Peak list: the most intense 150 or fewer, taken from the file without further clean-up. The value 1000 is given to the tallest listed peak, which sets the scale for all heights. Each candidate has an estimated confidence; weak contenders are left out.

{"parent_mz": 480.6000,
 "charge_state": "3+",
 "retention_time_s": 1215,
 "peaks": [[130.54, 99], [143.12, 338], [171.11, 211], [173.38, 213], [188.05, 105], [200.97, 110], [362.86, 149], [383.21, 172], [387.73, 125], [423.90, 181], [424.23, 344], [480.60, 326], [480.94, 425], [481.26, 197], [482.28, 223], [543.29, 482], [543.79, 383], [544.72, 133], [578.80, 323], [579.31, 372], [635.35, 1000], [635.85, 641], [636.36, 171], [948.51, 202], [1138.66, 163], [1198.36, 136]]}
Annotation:
143.12 a2
171.11 b2
383.21 y3
423.90 y11+++
480.60 parent+++
480.94 parent+++ M+1
482.28 y4
543.29 y9++
543.79 y9++ M+1
578.80 y10++
579.31 y10++ M+1
635.35 y11++
635.85 y11++ M+1
948.51 y8
First choice: AVLAHELSHVAHR
How sure: confident
PTMs: none; Molecular formula: C63H102N22O17; Precursor mass error: -0.8 ppm; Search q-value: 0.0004; Protein: Protease HtpX homolog (htpX, A0A0D8FRW7); Residues: 137-149; Taxon: Ferrimicrobium acidiphilum

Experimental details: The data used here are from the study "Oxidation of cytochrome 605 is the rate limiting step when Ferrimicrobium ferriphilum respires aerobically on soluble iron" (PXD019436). Species of origin: Ferrimicrobium acidiphilum DSM 19497. Sample conditions: strain: DSM 19497; material: cells. Digestion enzyme: trypsin. Spectra were acquired by HCD fragmentation; the instrument was Orbitrap Fusion.